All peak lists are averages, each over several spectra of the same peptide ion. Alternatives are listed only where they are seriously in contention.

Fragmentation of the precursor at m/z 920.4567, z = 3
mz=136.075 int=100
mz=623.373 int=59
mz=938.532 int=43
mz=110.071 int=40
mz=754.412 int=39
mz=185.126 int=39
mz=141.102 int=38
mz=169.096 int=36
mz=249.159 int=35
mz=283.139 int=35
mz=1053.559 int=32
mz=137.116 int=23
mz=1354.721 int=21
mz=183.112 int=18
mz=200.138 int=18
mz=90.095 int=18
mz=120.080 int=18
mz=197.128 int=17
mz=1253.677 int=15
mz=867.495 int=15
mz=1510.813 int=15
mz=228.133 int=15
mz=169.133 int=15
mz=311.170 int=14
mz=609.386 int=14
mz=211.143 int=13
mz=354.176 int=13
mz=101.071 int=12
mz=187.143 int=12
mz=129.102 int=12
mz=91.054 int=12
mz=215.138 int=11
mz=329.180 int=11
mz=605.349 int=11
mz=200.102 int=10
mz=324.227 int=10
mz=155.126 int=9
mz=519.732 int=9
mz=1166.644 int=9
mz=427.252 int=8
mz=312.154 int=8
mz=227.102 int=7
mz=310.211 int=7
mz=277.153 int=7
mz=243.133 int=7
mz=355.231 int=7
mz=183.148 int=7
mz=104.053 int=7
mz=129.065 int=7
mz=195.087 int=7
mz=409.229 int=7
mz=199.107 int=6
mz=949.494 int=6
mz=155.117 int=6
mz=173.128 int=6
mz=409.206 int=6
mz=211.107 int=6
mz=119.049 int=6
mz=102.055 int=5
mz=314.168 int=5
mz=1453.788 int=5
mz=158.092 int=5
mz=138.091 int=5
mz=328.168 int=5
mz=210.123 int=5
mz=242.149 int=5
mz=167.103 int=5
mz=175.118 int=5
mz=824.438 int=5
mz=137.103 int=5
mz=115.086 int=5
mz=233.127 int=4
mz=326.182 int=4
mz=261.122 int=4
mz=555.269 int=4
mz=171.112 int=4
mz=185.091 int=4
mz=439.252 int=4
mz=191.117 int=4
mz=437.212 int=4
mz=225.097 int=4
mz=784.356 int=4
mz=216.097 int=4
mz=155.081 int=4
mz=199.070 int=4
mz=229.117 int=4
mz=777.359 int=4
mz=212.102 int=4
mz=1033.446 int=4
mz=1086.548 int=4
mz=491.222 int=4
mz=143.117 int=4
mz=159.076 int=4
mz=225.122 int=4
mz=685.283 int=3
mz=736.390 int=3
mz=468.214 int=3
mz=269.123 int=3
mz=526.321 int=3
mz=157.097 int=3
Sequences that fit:
1. LYPAN[+0.9840]ATTNSSHGVTSIDAIMPVLER[+0.9840]: very low
2. LYPANATTN[+0.9840]SSHGVTSIDAIMPVLER[+0.9840]: very low
Peak identities, taking the likeliest candidate: imm. E at 102.055; imm. M at 104.053; imm. H at 110.071; imm. Y at 136.075; y1-H2O+ at 158.092; y1-NH3+ at 159.076; a2+ at 249.159; b2+ at 277.153

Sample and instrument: The sample derives from Escherichia coli. Fragmentation = HCD.